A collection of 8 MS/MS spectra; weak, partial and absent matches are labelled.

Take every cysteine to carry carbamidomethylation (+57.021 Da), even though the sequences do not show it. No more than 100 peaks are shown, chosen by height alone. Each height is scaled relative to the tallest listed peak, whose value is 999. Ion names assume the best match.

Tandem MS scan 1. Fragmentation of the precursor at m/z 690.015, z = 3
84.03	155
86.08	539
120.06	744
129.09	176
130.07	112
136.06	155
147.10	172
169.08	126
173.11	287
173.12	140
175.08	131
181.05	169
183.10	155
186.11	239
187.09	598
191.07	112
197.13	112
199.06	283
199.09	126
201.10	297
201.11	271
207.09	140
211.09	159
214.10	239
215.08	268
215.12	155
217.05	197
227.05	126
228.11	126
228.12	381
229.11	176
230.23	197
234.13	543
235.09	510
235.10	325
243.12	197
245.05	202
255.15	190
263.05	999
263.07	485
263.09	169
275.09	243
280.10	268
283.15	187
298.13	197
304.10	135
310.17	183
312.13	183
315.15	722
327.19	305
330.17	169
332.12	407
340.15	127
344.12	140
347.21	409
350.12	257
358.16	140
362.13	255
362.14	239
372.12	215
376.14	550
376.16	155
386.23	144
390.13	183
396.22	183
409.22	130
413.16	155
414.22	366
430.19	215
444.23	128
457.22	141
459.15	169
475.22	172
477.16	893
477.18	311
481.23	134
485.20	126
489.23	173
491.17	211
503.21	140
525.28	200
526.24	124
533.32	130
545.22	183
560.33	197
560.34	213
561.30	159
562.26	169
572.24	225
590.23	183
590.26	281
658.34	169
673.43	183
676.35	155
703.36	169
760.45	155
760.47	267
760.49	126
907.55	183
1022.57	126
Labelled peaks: 560.34 y5, 673.43 y6 +I, 760.45 y7 +S, 1022.57 y9 +DF, 362.14 b3 +DVM(ox), 477.16 b4 +D, 590.26 b5 +L, 459.15 b4-H2O, 572.24 b5-H2O, 562.26 a5
Call: DVM(ox)DLLEDVDFSINVISK - 90%
PTMs: oxidation on M3
Monoisotopic mass: 2067.0082 Da
Share of listed intensity explained: 11%
Bond coverage: 7 of 17
Protein: Glucose-6-phosphate isomerase (pgi, P80860)
Order taken from the database: D1-M3, L6-V9, D10-F11, N14-K18

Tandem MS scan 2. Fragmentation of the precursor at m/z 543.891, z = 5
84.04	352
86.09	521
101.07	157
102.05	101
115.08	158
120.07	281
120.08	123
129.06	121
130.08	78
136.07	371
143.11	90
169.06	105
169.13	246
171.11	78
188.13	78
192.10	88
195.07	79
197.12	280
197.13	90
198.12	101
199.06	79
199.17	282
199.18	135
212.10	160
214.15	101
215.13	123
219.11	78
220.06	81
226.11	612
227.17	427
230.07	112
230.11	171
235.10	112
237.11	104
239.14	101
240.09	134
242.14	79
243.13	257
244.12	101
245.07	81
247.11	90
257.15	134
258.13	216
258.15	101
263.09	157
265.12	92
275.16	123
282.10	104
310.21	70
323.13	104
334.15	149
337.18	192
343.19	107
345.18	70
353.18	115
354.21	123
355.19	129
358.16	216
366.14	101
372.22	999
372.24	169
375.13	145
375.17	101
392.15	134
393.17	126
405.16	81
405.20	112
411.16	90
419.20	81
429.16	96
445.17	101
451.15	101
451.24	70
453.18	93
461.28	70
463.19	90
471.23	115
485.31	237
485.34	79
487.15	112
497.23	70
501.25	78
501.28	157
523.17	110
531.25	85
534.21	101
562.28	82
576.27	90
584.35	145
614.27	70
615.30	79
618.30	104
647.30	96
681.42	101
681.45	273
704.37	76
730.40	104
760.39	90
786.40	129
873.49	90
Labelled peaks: 372.22 y3 +PQK, 485.31 y4 +L, 681.42 y6 +PV, 873.49 b8, 258.15 y2-NH3, 354.21 y3-H2O, 355.19 y3-NH3, 199.18 a2, 120.08 imm(F)
Call: ILLEDFAAVYTQLEQGNEPVLPQK - 60%

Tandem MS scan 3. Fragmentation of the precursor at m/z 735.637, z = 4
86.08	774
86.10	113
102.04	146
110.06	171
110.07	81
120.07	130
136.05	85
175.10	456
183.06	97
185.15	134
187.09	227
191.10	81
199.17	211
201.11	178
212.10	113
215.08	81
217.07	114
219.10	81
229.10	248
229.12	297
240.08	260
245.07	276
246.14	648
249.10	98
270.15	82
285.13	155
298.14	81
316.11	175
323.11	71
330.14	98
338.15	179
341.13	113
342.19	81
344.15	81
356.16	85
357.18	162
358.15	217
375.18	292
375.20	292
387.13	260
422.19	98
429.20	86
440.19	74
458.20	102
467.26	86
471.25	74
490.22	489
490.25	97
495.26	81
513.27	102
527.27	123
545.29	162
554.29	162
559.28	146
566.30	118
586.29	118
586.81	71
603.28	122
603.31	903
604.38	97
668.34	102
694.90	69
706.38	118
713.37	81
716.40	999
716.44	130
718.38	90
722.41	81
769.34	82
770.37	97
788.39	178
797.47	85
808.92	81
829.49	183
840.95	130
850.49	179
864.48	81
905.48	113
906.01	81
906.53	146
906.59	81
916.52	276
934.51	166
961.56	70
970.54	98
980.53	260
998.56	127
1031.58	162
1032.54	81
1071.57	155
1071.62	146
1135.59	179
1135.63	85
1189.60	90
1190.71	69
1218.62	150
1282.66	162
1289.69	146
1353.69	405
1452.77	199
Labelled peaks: 375.20 y3 +EAR, 603.31 y5 +ID, 716.40 y6 +L, 829.49 y7 +I, 916.52 y8 +S, 788.39 b6, 1135.59 b9 +PLH, 1282.66 b10 +F, 1353.69 b11 +A, 1452.77 b12 +V, 840.95 b14(2+) +ID, 905.48 b15(2+) +E, 586.29 y5-NH3, 387.13 b3-H2O, 770.37 b6-H2O, 980.53 b8-H2O, 559.28 b9-H2O(2+), 1289.69 b11-CH4SO, 668.34 b11-H2O(2+), 718.38 b12-NH3(2+), 344.15 internal DEV, 86.10 imm(L/I)
Call: EQM(ox)VQRPLHFAVIDEVDSILIDEAR - 90%
PTMs: oxidation on M3
Monoisotopic mass: 2938.4859 Da
Share of listed intensity explained: 32%
Bond coverage: 12 of 24
Protein: Protein translocase subunit SecA (secA, P28366)
Order taken from the database: E1-R6, P7-H9, I13-D14, V16-D17, I21-D22, E23-R25

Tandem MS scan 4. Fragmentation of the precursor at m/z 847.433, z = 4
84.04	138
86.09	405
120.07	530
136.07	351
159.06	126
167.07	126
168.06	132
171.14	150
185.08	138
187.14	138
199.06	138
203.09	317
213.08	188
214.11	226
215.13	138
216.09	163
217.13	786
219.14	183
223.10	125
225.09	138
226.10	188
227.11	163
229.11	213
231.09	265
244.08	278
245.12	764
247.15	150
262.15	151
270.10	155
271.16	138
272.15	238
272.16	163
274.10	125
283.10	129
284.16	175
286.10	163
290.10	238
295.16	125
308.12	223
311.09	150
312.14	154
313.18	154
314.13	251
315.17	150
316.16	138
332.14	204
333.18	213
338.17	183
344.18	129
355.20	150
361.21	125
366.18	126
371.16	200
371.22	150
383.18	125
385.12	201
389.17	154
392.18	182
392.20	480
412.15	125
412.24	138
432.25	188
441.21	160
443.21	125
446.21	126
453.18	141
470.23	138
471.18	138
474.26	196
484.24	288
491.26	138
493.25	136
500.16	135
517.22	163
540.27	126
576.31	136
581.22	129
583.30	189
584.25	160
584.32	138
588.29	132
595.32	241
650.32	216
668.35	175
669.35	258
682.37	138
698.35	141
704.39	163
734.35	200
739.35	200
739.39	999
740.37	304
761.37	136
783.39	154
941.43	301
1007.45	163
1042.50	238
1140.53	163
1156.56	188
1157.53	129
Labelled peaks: 432.25 y4, 595.32 y5 +Y, 739.39 y7 +GS, 941.43 y9 +SD, 1042.50 y10 +T, 332.14 b3 +TET, 389.17 b4 +G, 316.16 y3-NH3, 371.16 b4-H2O, 484.24 b5-H2O, 583.30 b6-H2O, 682.37 b7-H2O
Call: TETGLVVNVPFFVNEGDTLVVNTSDGSYVSRA - 60%

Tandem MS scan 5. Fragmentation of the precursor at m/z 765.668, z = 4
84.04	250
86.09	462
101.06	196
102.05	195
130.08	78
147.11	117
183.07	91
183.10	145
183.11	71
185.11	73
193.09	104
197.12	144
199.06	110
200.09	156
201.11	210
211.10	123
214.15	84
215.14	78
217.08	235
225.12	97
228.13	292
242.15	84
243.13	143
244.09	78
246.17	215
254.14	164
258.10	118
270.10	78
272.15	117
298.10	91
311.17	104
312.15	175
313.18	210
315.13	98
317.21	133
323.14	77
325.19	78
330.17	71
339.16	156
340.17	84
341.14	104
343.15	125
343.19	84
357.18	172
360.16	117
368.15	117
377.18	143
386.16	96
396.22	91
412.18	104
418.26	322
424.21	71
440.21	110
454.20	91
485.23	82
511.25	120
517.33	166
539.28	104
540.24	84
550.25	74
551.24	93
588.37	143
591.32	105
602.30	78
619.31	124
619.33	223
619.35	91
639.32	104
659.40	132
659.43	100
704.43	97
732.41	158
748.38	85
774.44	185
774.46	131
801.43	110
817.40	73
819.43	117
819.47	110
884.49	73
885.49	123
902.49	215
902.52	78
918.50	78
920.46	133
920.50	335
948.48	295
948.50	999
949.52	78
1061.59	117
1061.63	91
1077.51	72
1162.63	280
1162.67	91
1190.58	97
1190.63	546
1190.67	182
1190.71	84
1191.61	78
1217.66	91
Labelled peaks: 317.21 y3 +AVK, 418.26 y4 +T, 517.33 y5 +V, 588.37 y6 +A, 659.40 y7 +A, 774.44 y8 +D, 902.49 y9 +Q, 619.33 b5, 732.41 b6 +L, 819.43 b7 +S, 948.48 b8 +E, 1190.63 b10 +IE, 801.43 b14(2+), 884.49 y9-H2O, 360.16 b3-NH3, 602.30 b5-NH3, 313.18 internal QLA, 330.17 internal ELS, 339.16 internal EVQ-H2O, 343.19 internal AAVT, 357.18 internal EVQ
Call: GYRIELSEIEVQLAQLSEVQDAAVTAVK - 90%
PTMs: none
Monoisotopic mass: 3058.6186 Da
Share of listed intensity explained: 26%
Bond coverage: 13 of 27
Order taken from the database: G1-E5, I9-E10, V11-A14, Q15-V19, A26-K28

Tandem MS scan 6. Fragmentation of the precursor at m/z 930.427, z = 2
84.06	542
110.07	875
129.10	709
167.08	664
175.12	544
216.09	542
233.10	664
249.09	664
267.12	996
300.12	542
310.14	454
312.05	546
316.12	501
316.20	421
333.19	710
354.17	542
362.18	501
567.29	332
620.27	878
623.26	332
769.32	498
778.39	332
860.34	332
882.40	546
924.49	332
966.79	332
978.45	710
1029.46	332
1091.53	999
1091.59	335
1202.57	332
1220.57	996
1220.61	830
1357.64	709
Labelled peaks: 175.12 y1 +R, 333.19 y3 +GT, 978.45 y9, 1091.53 y10 +L, 1220.57 y11 +E, 1357.64 y12 +H, 769.32 b6, 882.40 b7 +L, 1202.57 y11-H2O, 110.07 imm(H)
Call: EMLEHELEASQTEGTR - 90%
PTMs: none
Monoisotopic mass: 1858.8367 Da
Share of listed intensity explained: 35%
Bond coverage: 6 of 15
Protein: Probable 6-phospho-beta-glucosidase (licH, P46320)
Order taken from the database: E1-E4, E8-E13, G14-T15

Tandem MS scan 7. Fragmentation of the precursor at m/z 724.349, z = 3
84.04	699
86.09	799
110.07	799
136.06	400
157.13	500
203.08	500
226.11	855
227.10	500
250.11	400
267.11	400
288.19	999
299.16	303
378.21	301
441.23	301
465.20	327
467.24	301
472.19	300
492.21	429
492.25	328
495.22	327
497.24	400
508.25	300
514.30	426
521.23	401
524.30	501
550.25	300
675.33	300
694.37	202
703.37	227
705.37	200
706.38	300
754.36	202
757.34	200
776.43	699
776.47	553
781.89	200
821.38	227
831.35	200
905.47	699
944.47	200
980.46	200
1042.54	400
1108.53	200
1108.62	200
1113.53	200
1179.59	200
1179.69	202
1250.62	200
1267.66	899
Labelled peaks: 514.30 y4, 776.43 y6 +VY, 905.47 y7 +E, 1042.54 y8 +H, 1267.66 y10 +PQ, 781.89 y13(2+) +SAH, 1250.62 y10-NH3, 492.21 b10-H2O(2+), 754.36 internal PQHEVY
Call: LATS(ph)GVSAHPQHEVYPEIR - 60%; else LAT(ph)SGVSAHPQHEVYPEIR - 30%
The peaks do not settle the modification site.
Protein: Transcriptional regulatory protein DegU (degU, P13800)

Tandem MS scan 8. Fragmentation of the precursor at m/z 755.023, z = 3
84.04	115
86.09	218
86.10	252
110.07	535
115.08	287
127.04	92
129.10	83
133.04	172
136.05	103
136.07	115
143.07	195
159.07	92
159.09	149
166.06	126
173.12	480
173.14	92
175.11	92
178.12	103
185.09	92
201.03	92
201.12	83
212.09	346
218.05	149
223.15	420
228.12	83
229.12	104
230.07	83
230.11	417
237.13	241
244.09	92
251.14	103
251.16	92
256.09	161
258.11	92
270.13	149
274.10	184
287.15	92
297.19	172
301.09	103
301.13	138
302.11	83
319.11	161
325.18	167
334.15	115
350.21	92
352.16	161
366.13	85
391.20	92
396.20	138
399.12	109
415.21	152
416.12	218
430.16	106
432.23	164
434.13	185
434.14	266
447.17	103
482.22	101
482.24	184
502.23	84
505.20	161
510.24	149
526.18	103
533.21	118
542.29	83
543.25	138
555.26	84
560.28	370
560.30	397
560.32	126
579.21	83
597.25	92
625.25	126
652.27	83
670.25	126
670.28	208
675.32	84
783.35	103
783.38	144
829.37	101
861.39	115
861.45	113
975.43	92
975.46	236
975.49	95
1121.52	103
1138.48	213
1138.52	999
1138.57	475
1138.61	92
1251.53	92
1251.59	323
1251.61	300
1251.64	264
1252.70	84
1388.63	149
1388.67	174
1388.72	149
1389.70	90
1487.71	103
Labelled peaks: 432.23 y3 +WAR, 560.30 y4 +Q, 675.32 y5 +D, 861.39 y6 +W, 975.43 y7 +N, 1138.52 y8 +Y, 1251.59 y9 +I, 1388.63 y10 +H, 1487.71 y11 +V, 230.11 b3 +AAS, 415.21 y3-NH3, 543.25 y4-NH3, 325.18 b4-H2O, 274.10 internal GTD, 319.11 internal CGT, 350.21 internal VHI, 391.20 internal IYN, 86.10 imm(L/I), 110.07 imm(H)
Call: AASICGTDVHIYNWDQWAR - 99%
PTMs: only the fixed ones
Monoisotopic mass: 2262.0276 Da
Share of listed intensity explained: 28%
Bond coverage: 10 of 18
Protein: L-threonine 3-dehydrogenase (tdh, O31776)
Order taken from the database: A1-S3, I4-D8, W17-R19

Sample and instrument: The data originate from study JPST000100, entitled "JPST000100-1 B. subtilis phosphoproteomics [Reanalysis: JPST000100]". The origin of the sample is Bacillus subtilis. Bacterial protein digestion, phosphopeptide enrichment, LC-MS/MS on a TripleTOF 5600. Digested with trypsin. What were the spectra measured on? TripleTOF 5600.